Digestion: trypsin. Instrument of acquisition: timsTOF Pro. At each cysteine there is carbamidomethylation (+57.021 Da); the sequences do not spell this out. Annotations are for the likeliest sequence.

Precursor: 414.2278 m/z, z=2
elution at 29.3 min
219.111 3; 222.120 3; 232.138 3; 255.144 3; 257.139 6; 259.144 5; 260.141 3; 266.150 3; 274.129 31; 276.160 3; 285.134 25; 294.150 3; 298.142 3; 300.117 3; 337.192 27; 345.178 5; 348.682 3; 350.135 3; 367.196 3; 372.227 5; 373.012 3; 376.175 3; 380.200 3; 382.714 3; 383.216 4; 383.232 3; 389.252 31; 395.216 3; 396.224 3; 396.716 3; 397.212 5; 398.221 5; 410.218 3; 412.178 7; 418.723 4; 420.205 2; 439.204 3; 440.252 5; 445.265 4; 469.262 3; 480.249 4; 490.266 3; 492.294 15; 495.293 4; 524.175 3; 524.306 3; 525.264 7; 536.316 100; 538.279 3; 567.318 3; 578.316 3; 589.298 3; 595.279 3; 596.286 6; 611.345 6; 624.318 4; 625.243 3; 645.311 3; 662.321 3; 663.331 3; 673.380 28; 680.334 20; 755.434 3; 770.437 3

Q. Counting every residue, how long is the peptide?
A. Number of residues: 7.

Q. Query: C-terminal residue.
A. Arginine, symbol R.

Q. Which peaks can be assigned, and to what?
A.
389.252 y3
536.316 y4
673.380 y5
337.192 y5 2+
770.437 y6
439.204 b4
259.144 y2-NH3
372.227 y3-NH3
274.129 b3-H2O
257.139 int(HF-CO)
285.134 int(HF)
398.221 int(HFI)

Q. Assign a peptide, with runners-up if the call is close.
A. GPHFITR
Posterior probability: 95%
Other candidates: nothing close